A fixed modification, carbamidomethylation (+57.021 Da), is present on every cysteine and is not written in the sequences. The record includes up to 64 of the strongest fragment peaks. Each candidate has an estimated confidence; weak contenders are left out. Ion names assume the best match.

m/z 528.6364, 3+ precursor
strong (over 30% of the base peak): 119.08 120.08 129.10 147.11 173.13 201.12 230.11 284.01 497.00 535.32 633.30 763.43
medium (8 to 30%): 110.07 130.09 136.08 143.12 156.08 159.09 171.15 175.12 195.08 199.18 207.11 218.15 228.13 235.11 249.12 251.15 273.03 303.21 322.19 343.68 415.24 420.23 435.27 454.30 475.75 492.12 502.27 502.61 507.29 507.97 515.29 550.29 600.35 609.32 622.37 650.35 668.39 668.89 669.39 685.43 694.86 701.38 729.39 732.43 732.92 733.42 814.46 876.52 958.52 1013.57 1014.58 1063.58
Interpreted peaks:
147.11: y1
218.15: y2
535.32: y5
650.35: y6
763.43: y7
876.52: y8
1013.57: y9
507.29: y9^2
230.11: b2
129.10: y1-H2O
130.09: y1-NH3
201.12: y2-NH3
668.39: y12-H2O^2
668.89: y12-NH3^2
732.43: y13-H2O^2
732.92: y13-NH3^2
110.07: immonium H
120.08: immonium F
669.39: y12-NH3^2 13C
733.42: y13-NH3^2 13C
Putative peptide: TQQVIHIIDFGLAK at M+1, probability 90%
Modified residues: none; Intensity explained: 42%; Bonds covered: 8 of 13; Observed mass: 1582.887 Da (M+1 peak); Order taken from the database: T1-Q2, Q3-I5, F10-L12

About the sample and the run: The specimen is from Homo sapiens. Protease used: trypsin. Fragmentation by HCD.